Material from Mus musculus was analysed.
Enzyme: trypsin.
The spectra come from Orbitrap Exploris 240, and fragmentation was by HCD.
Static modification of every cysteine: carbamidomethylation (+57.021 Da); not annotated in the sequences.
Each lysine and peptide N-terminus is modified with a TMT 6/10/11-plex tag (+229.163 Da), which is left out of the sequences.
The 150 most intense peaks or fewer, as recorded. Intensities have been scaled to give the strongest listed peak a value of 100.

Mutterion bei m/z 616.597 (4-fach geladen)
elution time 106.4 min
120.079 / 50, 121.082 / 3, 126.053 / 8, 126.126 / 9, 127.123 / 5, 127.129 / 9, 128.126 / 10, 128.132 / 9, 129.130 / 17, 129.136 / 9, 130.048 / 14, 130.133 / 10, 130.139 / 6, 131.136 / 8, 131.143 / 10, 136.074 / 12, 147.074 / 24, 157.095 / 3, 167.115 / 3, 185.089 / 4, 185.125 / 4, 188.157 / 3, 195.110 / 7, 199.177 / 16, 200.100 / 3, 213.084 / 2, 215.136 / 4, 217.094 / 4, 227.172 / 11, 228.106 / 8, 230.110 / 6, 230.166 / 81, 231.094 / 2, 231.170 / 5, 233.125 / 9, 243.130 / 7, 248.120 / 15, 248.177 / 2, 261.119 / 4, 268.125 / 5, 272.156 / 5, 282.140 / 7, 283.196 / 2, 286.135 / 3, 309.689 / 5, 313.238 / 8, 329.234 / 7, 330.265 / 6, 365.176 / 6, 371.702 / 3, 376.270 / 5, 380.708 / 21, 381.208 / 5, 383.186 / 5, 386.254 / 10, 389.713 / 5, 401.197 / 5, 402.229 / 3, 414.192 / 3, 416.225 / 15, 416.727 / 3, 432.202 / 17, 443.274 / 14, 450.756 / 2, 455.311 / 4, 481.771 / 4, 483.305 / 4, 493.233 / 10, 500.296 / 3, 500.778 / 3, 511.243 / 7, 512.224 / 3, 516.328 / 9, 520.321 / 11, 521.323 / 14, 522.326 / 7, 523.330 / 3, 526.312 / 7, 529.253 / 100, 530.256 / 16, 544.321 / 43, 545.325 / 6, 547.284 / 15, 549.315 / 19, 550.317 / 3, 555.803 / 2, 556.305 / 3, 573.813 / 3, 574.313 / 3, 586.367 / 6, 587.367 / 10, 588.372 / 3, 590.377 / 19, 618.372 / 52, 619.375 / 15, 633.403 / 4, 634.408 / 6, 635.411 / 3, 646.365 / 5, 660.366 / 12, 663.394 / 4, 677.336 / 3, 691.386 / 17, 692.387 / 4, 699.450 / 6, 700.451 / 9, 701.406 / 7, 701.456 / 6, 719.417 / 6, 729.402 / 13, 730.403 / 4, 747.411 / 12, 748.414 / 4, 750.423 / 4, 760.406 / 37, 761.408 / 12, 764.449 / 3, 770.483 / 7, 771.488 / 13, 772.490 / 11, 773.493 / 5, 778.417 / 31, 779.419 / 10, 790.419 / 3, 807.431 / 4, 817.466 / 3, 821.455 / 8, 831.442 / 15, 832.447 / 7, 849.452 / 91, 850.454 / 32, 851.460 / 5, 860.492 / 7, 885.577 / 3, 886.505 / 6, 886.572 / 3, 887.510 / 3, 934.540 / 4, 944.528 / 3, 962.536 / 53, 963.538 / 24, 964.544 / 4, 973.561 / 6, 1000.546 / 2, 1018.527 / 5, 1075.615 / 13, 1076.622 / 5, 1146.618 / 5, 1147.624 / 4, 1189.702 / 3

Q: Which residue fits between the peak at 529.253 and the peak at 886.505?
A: The interval measures 357.252 and matches lysine (K) with a TMT 6/10/11-plex tag, residue mass 357.258.

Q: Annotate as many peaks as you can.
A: 147.074: y1 +Q | 248.120: y2 +T | 432.202: y4 +PS | 529.253: y5 +P | 886.505: y6 +K | 1146.618: y8 +PY | 573.813: y8^2+ | 329.234: b1 +V | 443.274: b2 +N | 544.321: b3 +T | 691.386: b4 +F | 778.417: b5 +S | 849.452: b6 +A | 962.536: b7 +L | 1075.615: b8 +L | 230.110: y2-18 | 231.094: y2-17 | 414.192: y4-18 | 511.243: y5-18 | 512.224: y5-17 | 526.312: b3-18 | 760.406: b5-18 | 831.442: b6-18 | 944.528: b7-18 | 516.328: a3 | 663.394: a4 | 750.423: a5 | 821.455: a6 | 934.540: a7 | 157.095: int(PS-28) | 167.115: int(PP-28) | 185.089: int(PS) | 185.125: int(AL) | 195.110: int(PP) | 199.177: int(LL-28) | 215.136: int(LE-28) | 227.172: int(LL) | 233.125: int(PY-28) | 243.130: int(LE) | 261.119: int(PY) | 268.125: int(PST-18) | 272.156: int(SAL) | 282.140: int(PPS) | 286.135: int(PST) | 383.186: int(PPST) | 455.311: int(KP) | 521.323: int(YK) | 618.372: int(PYK) | 747.411: int(EPYK) | 120.079: F immonium | 136.074: Y immonium | 230.166: tag ion | 126.126: reporter | 127.123: reporter | 127.129: reporter | 128.126: reporter | 128.132: reporter | 129.130: reporter | 129.136: reporter | 130.133: reporter | 130.139: reporter | 131.136: reporter | 131.143: reporter | 121.082: F immonium M+1 | 231.170: tag ion M+1 | 522.326: int(YK) M+1 | 523.330: int(YK) M+2 | 530.256: y5 M+1 | 545.325: b3 M+1 | 574.313: y8^2+ M+1 | 619.375: int(PYK) M+1 | 692.387: b4 M+1 | 748.414: int(EPYK) M+1 | 761.408: b5-18 M+1 | 779.419: b5 M+1 | 832.447: b6-18 M+1 | 850.454: b6 M+1 | 851.460: b6 M+2 | 887.510: y6 M+1 | 963.538: b7 M+1 | 964.544: b7 M+2 | 1076.622: b8 M+1 | 1147.624: y8 M+1

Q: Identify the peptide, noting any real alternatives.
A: VNTFSALLLEPYKPPSTQ
Confidence: firm
Other possibilities: none close
Further peaks fit a co-eluting peptide: TALALAIAQELGSK/3 at m/z 615.37, with 376.270: y1 | 520.321: y3 | 586.367: b4 | 633.403: y4 | 699.450: b5 | 770.483: b6